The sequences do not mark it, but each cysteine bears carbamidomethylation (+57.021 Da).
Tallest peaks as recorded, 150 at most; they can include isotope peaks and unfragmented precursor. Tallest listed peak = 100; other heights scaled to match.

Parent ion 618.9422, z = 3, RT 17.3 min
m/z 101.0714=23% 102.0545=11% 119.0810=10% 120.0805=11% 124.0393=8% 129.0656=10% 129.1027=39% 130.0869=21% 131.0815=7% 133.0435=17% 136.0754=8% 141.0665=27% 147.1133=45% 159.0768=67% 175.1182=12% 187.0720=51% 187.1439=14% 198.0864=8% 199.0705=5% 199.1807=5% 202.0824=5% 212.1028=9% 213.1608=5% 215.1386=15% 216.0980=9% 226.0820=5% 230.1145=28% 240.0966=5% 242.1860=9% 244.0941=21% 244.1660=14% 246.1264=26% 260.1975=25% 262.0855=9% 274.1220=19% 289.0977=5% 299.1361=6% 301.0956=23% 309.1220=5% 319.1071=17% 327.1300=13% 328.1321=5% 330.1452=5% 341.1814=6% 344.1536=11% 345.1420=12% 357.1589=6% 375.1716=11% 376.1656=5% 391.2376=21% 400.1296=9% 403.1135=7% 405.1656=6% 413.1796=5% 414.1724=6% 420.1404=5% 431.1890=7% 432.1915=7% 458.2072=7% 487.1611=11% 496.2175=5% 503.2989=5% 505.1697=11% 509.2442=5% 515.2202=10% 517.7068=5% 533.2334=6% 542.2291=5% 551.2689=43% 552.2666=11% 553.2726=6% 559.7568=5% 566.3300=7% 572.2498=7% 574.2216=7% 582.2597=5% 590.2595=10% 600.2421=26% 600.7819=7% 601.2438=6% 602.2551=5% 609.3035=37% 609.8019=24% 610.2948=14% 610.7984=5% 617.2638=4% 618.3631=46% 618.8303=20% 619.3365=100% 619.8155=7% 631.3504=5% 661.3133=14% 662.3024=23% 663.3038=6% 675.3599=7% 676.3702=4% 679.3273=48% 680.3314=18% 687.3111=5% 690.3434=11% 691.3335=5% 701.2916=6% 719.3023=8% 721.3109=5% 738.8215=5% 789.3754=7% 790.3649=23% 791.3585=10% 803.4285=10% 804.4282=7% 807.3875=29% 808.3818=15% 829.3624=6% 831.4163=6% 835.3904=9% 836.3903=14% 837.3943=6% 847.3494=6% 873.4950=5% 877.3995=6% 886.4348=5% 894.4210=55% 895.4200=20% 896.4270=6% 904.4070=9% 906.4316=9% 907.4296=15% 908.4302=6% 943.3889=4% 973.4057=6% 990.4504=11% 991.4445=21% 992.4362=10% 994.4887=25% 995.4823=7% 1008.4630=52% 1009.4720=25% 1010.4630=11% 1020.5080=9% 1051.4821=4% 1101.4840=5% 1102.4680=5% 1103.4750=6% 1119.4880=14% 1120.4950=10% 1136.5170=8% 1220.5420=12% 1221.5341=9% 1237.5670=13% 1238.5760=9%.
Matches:
1. GEGTCITQNSQQCMLK (prob. 0.99)
Theoretical neutral mass: 1853.8070 Da
Bond coverage: 14 of 15
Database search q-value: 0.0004
Taxon: Homo sapiens
Order not shown by the fragments: G1-E2
Peaks accounted for: y1 147.1133 | y2 260.1975 | y3 391.2376 | y4 551.2689 | y5 679.3273 | y6 807.3875 | y7 894.4210 | y8 1008.4630 | y9 1136.5170 | y10 1237.5670 | b2 187.0720 | b3 244.0941 | b4 345.1420 | b5 505.1697 | b7 719.3023 | y1-H2O 129.1027 | y1-NH3 130.0869 | y2-H2O 242.1860 | y5-NH3 662.3024 | y6-NH3 790.3649 | y7-NH3 877.3995 | y8-H2O 990.4504 | y8-NH3 991.4445 | y8-NH3++ 496.2175 | y9-NH3 1119.4880 | y9-H2O++ 559.7568 | y10-NH3 1220.5420 | b3-H2O 226.0820 | b4-H2O 327.1300 | b5-H2O 487.1611 | b6-H2O 600.2421 | b7-H2O 701.2916 | b9-H2O 943.3889 | a2 159.0768 | a3 216.0980 | int. IT-CO 187.1439 | int. NS 202.0824 | int. TQ-H2O 212.1028 | int. IT 215.1386 | int. TQ 230.1145 | int. CI-CO 246.1264 | int. TC 262.0855 | int. CI 274.1220 | int. QC 289.0977 | int. GTC-H2O 301.0956 | int. GTC 319.1071 | int. TCI-H2O 357.1589 | int. TCI 375.1716 | int. CML 405.1656 | int. QCM 420.1404 | int. TQNS 431.1890 | int. GTCI 432.1915 | immonium Q 101.0714 | immonium E 102.0545 | immonium C(cam) 133.0435 | b4-H2O isotope 328.1321 | b6-H2O isotope 601.2438 | y5-NH3 isotope 663.3038 | y5 isotope 680.3314 | y7 isotope 895.4200 | y7 2nd isotope 896.4270 | y8 isotope 1009.4720 | y9-NH3 isotope 1120.4950 | y10 isotope 1238.5760

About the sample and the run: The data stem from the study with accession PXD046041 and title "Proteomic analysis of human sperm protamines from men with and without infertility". Sample: Homo sapiens. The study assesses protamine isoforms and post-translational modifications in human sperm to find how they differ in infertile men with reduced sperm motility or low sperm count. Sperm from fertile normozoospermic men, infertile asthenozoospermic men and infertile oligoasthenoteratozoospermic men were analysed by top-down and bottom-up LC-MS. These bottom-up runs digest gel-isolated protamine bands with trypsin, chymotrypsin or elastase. The sample: material: sperm; extract: acid-extracted protamines, gel bands of protamine 1 and 2. Enzymatic digestion was performed using trypsin. Note that the instrument was Orbitrap Fusion Lumos.